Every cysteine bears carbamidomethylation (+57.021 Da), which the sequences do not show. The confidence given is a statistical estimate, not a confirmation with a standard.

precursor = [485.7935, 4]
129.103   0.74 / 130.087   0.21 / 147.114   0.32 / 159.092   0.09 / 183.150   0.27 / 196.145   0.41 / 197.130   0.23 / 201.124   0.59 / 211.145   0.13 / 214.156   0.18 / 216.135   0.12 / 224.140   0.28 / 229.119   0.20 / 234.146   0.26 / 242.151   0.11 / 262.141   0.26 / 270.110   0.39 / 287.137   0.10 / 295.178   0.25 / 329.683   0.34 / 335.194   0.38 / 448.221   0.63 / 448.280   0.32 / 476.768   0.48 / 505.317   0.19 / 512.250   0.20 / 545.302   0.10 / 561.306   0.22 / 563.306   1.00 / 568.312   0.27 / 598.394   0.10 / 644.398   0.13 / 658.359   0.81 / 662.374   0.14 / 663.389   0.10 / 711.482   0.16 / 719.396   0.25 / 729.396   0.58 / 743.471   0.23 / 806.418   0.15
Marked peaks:
y1 +K	147.114
y2 +S	234.146
y3 +T	335.194
y4 +L	448.280
y5 +D	563.306
y6 +V	662.374
y7 +G	719.396
b2++ +KK	129.103
b5 +IEV	598.394
b6 +I	711.482
y1-NH3	130.087
y2-H2O	216.135
int. PGD	270.110
Best candidate: KKIEVIKPGDLGVDLTSK (99%)
Mods: none
Chemical formula: C87H154N22O27
Monoisotopic mass: 1939.1354 Da
Explained intensity: 37%
Organism: Homo sapiens
Neutral mass: 1939.145 Da
Order not shown by the fragments: I3-V5, K7-L11

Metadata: Source species: Homo sapiens. Protein digestion was performed with trypsin. Fragmented by HCD.